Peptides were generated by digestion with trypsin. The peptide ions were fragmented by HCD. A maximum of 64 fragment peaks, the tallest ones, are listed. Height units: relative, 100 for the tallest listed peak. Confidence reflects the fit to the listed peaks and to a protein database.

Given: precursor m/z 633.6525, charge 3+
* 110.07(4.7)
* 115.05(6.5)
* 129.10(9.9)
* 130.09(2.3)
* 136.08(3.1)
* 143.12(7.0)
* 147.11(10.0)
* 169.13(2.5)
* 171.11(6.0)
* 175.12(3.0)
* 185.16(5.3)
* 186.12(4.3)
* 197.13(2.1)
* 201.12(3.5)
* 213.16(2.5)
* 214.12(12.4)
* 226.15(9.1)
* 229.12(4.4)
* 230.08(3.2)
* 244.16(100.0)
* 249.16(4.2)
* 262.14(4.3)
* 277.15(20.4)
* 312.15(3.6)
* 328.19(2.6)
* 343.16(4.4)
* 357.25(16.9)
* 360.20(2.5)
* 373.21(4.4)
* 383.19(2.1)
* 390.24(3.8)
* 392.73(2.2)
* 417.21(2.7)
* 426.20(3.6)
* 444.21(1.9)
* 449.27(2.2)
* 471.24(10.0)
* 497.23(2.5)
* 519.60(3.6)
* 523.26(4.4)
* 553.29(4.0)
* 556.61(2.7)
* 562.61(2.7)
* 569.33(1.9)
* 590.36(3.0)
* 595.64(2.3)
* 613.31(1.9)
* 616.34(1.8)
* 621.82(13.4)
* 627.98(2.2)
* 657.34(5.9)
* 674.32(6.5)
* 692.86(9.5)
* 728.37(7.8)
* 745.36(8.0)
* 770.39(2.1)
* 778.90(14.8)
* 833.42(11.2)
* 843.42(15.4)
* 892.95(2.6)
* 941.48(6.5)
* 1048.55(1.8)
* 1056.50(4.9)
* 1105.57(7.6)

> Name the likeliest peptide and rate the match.
- [Carbamyl]-AVETAAAHGSKPNVYANR (99%)

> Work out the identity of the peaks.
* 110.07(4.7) [Imm-H]
* 115.05(6.5) [b1]
* 129.10(9.9) [?]
* 130.09(2.3) [?]
* 136.08(3.1) [Imm-Y]
* 143.12(7.0) [?]
* 147.11(10.0) [?]
* 169.13(2.5) [?]
* 171.11(6.0) [?]
* 175.12(3.0) [y1]
* 185.16(5.3) [?]
* 186.12(4.3) [a2]
* 197.13(2.1) [?]
* 201.12(3.5) [?]
* 213.16(2.5) [?]
* 214.12(12.4) [b2]
* 226.15(9.1) [?]
* 229.12(4.4) [?]
* 230.08(3.2) [?]
* 244.16(100.0) [?]
* 249.16(4.2) [?]
* 262.14(4.3) [?]
* 277.15(20.4) [?]
* 312.15(3.6) [?]
* 328.19(2.6) [?]
* 343.16(4.4) [b3]
* 357.25(16.9) [?]
* 360.20(2.5) [y3]
* 373.21(4.4) [?]
* 383.19(2.1) [?]
* 390.24(3.8) [?]
* 392.73(2.2) [?]
* 417.21(2.7) [y7++]
* 426.20(3.6) [?]
* 444.21(1.9) [b4]
* 449.27(2.2) [?]
* 471.24(10.0) [?]
* 497.23(2.5) [b5-H2O]
* 519.60(3.6) [y15+++]
* 523.26(4.4) [y4]
* 553.29(4.0) [y10++]
* 556.61(2.7) [?]
* 562.61(2.7) [y16+++]
* 569.33(1.9) [?]
* 590.36(3.0) [?]
* 595.64(2.3) [y17+++]
* 613.31(1.9) [y11-NH3++]
* 616.34(1.8) [?]
* 621.82(13.4) [y11++]
* 627.98(2.2) [precursor-NH3+++]
* 657.34(5.9) [y12++]
* 674.32(6.5) [?]
* 692.86(9.5) [y13++]
* 728.37(7.8) [y14++]
* 745.36(8.0) [?]
* 770.39(2.1) [?]
* 778.90(14.8) [y15++]
* 833.42(11.2) [y7]
* 843.42(15.4) [y16++]
* 892.95(2.6) [y17++]
* 941.48(6.5) [?]
* 1048.55(1.8) [y9]
* 1056.50(4.9) [?]
* 1105.57(7.6) [y10]